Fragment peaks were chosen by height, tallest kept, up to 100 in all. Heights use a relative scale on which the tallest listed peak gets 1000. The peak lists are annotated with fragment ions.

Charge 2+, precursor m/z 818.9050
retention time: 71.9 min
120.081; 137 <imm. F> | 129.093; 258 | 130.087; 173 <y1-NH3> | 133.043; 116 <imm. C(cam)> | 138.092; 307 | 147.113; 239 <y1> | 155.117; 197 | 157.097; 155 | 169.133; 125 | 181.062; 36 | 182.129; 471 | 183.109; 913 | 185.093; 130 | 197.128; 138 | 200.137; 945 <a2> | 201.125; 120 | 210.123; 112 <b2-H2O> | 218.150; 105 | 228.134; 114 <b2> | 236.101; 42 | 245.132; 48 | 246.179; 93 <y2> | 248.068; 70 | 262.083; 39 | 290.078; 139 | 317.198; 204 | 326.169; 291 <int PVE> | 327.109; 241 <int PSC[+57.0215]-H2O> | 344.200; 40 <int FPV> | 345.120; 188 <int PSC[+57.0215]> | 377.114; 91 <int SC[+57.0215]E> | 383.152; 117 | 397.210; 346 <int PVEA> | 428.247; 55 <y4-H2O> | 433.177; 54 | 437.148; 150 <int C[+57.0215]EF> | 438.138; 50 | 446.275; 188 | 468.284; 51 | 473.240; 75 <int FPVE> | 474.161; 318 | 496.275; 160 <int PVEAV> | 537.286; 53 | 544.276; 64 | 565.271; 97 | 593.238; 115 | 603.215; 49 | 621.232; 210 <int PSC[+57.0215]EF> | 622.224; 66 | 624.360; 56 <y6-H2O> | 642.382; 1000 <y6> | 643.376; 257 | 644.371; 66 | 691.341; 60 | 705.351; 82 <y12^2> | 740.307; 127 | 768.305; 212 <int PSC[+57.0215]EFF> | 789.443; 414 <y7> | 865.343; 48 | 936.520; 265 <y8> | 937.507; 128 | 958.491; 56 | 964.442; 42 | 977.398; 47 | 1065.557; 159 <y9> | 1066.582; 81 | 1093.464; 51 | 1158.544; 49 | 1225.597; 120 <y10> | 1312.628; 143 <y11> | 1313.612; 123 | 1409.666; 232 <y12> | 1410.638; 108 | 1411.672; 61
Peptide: QVPSC[+57.0215]EFFPVEAVK, near certain
Mass error: -0.8 ppm
Source protein: UDP-glucose 4-epimerase (cap4J, A0A0H2UNF8)
Species: Streptococcus pneumoniae
Precursor neutral mass: 1635.795 Da
Residues the ladder does not order: Q1-V2, P9-A12

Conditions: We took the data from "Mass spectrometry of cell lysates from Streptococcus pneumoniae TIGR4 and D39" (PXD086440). Species listed for the study: Streptococcus pneumoniae TIGR4 and Streptococcus pneumoniae D39. Proteins were cut into peptides with trypsin. These spectra were measured on Q Exactive HF.